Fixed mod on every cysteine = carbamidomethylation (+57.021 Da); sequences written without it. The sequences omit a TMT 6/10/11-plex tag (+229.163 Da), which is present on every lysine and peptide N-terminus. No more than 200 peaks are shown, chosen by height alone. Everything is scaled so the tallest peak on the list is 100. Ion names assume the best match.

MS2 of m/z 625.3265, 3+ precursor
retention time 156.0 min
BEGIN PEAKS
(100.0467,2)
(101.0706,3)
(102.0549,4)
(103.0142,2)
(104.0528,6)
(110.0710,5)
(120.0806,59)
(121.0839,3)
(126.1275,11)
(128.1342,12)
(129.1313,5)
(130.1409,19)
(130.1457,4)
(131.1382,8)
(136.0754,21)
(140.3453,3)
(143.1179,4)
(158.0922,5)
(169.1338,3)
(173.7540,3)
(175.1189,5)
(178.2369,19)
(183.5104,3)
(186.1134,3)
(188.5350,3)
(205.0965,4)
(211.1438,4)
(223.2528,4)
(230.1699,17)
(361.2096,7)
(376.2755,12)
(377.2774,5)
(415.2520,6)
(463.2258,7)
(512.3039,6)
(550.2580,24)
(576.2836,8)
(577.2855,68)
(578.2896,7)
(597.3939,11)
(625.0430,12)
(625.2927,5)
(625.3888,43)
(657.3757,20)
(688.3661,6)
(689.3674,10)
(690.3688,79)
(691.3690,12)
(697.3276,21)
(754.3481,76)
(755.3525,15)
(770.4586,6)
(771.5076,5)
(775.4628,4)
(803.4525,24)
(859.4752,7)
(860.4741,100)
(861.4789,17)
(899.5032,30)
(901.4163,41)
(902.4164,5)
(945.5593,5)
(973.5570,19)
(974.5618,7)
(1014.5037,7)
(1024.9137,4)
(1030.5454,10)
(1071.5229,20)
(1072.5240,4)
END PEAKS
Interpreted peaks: 860.4741 -> b6, 690.3688 -> b4, 754.3481 -> y7, 577.2855 -> b3, 120.0806 -> F immonium, 901.4163 -> y8, 550.2580 -> y5, 803.4525 -> b5, 697.3276 -> y6, 1071.5229 -> y10, 973.5570 -> b7, 130.1409 -> reporter ion, 861.4789 -> b6 13C, 230.1699 -> cleaved tag, 755.3525 -> y7 13C, 691.3690 -> b4 13C, 128.1342 -> reporter ion, 126.1275 -> reporter ion, 131.1382 -> reporter ion, 1014.5037 -> y9, 578.2896 -> b3 13C, 361.2096 -> b1, 974.5618 -> b7 13C, 463.2258 -> y4, 104.0528 -> M immonium, 945.5593 -> a7, 129.1313 -> reporter ion, 158.0922 -> y1-NH3, 902.4164 -> y8 13C, 175.1189 -> y1, 1072.5240 -> y10 13C, 775.4628 -> a5, 205.0965 -> FG internal, 130.1457 -> reporter ion, 121.0839 -> F immonium 13C
Possible peptides:
#1 MTDIIGLFGFSSNSR	high
Modified residues: only the fixed ones; Precursor error: -1.6 ppm; Explained intensity: 71%; Bond coverage: 11 of 14; Measured neutral mass: 1872.958 Da; Residues the ladder does not order: T2-D3, S12-S14

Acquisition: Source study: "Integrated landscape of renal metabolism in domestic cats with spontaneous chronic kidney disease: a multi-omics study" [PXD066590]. The sample under study is from Felis catus. Recorded for this sample: material: kidney medulla. Peptides were generated by digestion with trypsin. Spectra were acquired on Orbitrap Fusion Lumos.